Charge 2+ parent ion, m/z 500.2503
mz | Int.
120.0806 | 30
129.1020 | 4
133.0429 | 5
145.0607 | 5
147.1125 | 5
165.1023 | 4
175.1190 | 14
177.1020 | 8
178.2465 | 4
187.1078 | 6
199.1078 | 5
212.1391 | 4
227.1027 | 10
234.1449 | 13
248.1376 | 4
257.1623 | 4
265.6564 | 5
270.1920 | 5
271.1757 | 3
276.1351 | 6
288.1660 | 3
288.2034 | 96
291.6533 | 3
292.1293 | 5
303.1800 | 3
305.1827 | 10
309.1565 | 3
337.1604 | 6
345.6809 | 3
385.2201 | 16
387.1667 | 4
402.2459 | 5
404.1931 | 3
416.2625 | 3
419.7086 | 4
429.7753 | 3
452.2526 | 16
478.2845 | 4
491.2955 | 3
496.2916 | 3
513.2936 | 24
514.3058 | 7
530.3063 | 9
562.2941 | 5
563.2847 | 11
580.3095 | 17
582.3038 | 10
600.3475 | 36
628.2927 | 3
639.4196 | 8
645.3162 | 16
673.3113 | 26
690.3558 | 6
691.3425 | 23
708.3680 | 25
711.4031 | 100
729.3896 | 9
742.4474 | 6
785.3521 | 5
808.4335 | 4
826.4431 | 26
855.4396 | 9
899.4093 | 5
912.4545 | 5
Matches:
  SGFQQFASK [99%]
Formula: C45H66N12O14
Calculated mass: 998.4821 Da
Precursor mass error: +3.9 ppm
Intensity explained: 27%
Species: Caenorhabditis elegans
Order taken from the database: none
Ion assignments: 147.1125 y1; 234.1449 y2; 305.1827 y3; 452.2526 y4; 580.3095 y5; 708.3680 y6; 855.4396 y7; 912.4545 y8; 145.0607 b2; 292.1293 b3; 129.1020 y1-H2O; 562.2941 y5-H2O; 563.2847 y5-NH3; 690.3558 y6-H2O; 691.3425 y6-NH3; 345.6809 y6-H2O^2; 419.7086 y7-NH3^2; 404.1931 internal FQQ; 120.0806 Imm-F

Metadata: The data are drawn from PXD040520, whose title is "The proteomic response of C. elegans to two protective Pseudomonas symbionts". Source organism: Caenorhabditis elegans. The proteins were cleaved with trypsin. Acquisition: HCD on Orbitrap Fusion Lumos.